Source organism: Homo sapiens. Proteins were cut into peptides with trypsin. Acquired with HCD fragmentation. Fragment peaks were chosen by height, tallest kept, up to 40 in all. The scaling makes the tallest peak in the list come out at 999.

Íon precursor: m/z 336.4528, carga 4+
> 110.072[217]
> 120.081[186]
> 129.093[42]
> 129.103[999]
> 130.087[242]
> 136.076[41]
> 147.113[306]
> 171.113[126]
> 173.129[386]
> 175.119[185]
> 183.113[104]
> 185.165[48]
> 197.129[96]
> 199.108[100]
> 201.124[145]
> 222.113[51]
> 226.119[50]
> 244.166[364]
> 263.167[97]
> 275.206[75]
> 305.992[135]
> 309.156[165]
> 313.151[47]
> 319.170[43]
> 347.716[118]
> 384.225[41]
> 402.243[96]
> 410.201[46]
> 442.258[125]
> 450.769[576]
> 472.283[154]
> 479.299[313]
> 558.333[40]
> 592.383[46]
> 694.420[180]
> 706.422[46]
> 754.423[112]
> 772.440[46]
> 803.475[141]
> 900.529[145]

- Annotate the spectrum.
  147.113 = y(1), 275.206 = y(2), 479.299 = y(4), 592.383 = y(5), 706.422 = y(6), 803.475 = y(7), 402.243 = y(7)++, 900.529 = y(8), 450.769 = y(8)++, 558.333 = y(10)++, 129.103 = y(1)-H2O, 130.087 = y(1)-NH3, 442.258 = y(8)-NH3++, 309.156 = int(PPN), 120.081 = imm(F)

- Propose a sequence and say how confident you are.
  LNSKPPNIGFKK (0.99)

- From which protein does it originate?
  Developmentally-regulated GTP-binding protein 1 (DRG1, Q9Y295), residues 172 to 183.